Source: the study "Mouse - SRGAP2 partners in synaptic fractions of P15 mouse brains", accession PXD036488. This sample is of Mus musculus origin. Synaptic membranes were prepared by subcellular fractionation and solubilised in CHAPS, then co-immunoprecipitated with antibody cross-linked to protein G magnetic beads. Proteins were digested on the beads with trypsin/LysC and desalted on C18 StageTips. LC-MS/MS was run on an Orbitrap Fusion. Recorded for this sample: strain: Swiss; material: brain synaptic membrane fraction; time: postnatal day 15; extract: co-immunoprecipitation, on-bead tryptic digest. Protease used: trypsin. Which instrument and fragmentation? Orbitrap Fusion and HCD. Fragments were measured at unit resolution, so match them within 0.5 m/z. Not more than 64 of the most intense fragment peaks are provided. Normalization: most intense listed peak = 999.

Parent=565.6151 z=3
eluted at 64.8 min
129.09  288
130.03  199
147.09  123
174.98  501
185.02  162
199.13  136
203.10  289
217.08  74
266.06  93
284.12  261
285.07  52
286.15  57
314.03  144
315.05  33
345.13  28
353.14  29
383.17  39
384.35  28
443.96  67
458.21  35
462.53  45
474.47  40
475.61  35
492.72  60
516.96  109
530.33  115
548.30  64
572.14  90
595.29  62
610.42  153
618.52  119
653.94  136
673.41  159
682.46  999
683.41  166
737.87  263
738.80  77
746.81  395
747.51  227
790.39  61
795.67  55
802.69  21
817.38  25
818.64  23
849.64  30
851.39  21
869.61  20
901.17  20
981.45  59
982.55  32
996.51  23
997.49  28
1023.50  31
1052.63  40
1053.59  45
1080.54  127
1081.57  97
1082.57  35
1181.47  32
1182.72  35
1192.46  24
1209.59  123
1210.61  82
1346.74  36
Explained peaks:
y1 +K: 147.09
y2 +H: 284.12
y3 +V: 383.17
y4 +F: 530.33
y7 2+ +RSL: 443.96
y9 2+ +WF: 610.42
y10 2+ +S: 653.94
y11 2+ +G: 682.46
y12 2+ +E: 746.81
y13 2+ +S: 790.39
b2 +DS: 203.10
b9: 1052.63
y1-H2O: 129.09
y11-NH3: 1346.74
y11-H2O 2+: 673.41
y12-H2O 2+: 737.87
b2-H2O: 185.02
b3-H2O: 314.03
b5-H2O: 458.21
a2: 174.98
y2-H2O or y4 2+: 266.06
b13 3+ or y8 2+: 516.96
Top hit: DSEGSWFRSLFVHK
Conf.: confident
Could also be: none
Mods: none | Monoisotopic mass: 1693.8213 Da | Share of listed intensity explained: 63% | Bonds covered: 11 of 13 | Protein: Protein NipSnap homolog 1 (Nipsnap1, O55125) | Position in protein: 38-51 | Observed mass: 1693.823 Da